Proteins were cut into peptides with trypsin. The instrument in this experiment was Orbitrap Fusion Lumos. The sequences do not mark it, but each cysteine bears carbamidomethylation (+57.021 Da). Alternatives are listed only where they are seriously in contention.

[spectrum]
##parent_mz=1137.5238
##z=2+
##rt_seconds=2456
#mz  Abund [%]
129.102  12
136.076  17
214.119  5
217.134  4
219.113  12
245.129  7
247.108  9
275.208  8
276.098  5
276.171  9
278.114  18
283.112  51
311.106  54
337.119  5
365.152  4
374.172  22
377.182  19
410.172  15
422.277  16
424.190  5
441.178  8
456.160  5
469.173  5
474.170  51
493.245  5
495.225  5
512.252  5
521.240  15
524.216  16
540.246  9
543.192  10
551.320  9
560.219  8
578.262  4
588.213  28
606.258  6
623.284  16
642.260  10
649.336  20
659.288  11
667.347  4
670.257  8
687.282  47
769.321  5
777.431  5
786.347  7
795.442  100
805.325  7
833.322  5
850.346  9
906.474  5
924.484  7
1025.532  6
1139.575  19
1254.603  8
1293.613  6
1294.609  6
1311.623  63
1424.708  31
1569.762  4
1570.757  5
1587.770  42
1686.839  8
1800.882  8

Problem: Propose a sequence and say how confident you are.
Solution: M[+15.9949]YYNVYIGDNTEPFEFKK, almost certain, 99%

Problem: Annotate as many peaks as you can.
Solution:
129.102: y1-H2O
136.076: imm(Y)
214.119: internal NV
217.134: internal PF-CO
245.129: internal PF
247.108: b2-CH4SO
275.208: y2
276.171: internal FK
278.114: internal YN
283.112: a2
311.106: b2
374.172: internal EPF
377.182: internal YNV
410.172: b3-CH4SO
422.277: y3
424.190: internal FEF
441.178: internal YYN
456.160: b3-H2O
474.170: b3
521.240: internal PFEF
524.216: b4-CH4SO
540.246: internal YYNV
551.320: y4
560.219: a4
588.213: b4
623.284: b5-CH4SO
649.336: internal PFEFK
659.288: a5
670.257: b5-NH3
687.282: b5
777.431: y6-H2O
786.347: b6-CH4SO
795.442: y6
833.322: b6-NH3
850.346: b6
906.474: y7-H2O
924.484: y7
1025.532: y8
1139.575: y9
1254.603: y10
1293.613: y11-H2O
1294.609: y11-NH3
1311.623: y11
1424.708: y12
1569.762: y13-H2O
1570.757: y13-NH3
1587.770: y13
1686.839: y14
1800.882: y15

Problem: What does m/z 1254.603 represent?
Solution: That peak, m/z 1254.603, is y10: the last 10 residues (DNTEPFEFKK), charge 1+.

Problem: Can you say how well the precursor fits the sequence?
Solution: m/z calculated: 1137.5248. Resulting error: -0.9 ppm.

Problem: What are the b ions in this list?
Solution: b2, b3, b4, b5 and b6.